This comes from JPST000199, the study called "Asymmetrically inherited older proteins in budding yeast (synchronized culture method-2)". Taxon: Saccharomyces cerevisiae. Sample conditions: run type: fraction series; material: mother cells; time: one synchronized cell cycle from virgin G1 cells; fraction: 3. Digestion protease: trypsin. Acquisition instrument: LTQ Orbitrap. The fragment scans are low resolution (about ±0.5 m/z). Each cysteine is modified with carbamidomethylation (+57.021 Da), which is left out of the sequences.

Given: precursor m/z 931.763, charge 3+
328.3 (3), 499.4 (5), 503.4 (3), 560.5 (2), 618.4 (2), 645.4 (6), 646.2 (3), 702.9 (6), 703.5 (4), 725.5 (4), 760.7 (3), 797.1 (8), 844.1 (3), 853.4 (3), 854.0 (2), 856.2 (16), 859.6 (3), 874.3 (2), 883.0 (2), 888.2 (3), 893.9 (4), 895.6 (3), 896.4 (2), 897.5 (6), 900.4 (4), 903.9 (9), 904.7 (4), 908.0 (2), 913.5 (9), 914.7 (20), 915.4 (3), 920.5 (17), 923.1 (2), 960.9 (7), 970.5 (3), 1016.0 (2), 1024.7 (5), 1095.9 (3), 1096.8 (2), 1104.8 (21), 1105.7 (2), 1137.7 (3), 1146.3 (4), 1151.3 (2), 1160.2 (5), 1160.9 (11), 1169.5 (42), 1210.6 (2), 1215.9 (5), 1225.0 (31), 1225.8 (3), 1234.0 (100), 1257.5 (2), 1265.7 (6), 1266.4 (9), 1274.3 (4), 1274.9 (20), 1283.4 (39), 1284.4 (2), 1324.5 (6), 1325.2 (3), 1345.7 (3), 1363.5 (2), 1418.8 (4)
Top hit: NNVEECQITISKEEEEQDDKEVK
Confidence: 0.99
Modified residues: only the fixed ones | Calculated monoisotopic mass: 2792.2658 Da | Matched intensity: 62% | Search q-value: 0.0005 | Protein: Membrane-anchored lipid-binding protein LAM5 (LAM5, P43560) | Location: 580-602 | Observed mass: 2792.267 Da | Residues whose order the peaks leave open: S11-D18, K20-E21, V22-K23
Assignments: y_4 at 503.4, y_5 at 618.4, y_13^2 at 797.1, y_14^2 at 853.4, y_15^2 at 903.9, y_17^2 at 1024.7, y_18^2 at 1104.8, y_19^2 at 1169.5, y_20^2 at 1234.0, y_21^2 at 1283.4, b_3 at 328.3, b_7 at 874.3, b_21^2 at 1274.9, y_19-17^2 at 1160.9, b_21-17^2 at 1266.4, b_7-18 or y_21^3 at 856.2, y_20-18^2 or y_20-17^2 at 1225.0